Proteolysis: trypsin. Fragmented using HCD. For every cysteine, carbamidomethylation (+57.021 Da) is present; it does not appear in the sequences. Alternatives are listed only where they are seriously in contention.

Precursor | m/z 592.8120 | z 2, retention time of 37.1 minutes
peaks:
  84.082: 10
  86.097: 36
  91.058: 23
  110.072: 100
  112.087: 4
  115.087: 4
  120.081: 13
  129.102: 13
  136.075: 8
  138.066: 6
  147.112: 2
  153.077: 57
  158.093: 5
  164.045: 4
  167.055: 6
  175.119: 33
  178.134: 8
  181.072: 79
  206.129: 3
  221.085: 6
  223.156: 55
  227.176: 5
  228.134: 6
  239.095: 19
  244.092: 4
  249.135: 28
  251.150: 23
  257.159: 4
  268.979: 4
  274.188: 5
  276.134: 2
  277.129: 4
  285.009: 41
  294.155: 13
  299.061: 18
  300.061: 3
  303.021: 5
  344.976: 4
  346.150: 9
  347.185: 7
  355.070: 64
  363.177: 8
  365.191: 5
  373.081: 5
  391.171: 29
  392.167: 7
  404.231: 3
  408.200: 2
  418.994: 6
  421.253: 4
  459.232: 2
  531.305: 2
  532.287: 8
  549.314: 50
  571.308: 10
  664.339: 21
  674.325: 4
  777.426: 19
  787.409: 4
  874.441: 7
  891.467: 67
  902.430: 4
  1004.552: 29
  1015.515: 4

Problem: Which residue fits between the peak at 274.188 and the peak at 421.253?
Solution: Delta = 147.065; match: phenylalanine (F) (residue mass 147.068).

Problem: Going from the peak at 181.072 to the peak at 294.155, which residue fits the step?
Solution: They sit 113.083 apart, and that matches leucine or isoleucine (L/I) (residue mass 113.084).

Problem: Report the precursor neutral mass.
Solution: Neutral mass = 2 × (m/z − 1.00728) = 1183.609 Da.

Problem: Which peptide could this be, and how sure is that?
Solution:
#1 [+43.0058]-HINIDQFVR (confident, 99%)

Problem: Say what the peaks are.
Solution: 86.097 [immonium L/I]; 110.072 [immonium H]; 112.087 [immonium R-NH3]; 120.081 [immonium F]; 153.077 [a1]; 158.093 [y1-NH3]; 175.119 [y1]; 181.072 [b1]; 228.134 [internal-IN]; 244.092 [internal-DQ]; 257.159 [y2-NH3]; 274.188 [y2]; 276.134 [internal-QF]; 294.155 [b2]; 391.171 [b3-NH3]; 404.231 [y3-NH3]; 408.200 [b3]; 421.253 [y3]; 531.305 [y4-H2O]; 532.287 [y4-NH3]; 549.314 [y4]; 664.339 [y5]; 777.426 [y6]; 874.441 [y7-NH3]; 891.467 [y7]; 1004.552 [y8]

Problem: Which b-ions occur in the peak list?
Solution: b1, b2 and b3.

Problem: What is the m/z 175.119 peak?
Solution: At m/z 175.119: y1, corresponding to the last residue (R), charge 1+.

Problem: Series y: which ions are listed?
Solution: y1, y2, y3, y4, y5, y6, y7 and y8.

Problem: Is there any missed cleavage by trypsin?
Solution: No missed cleavages.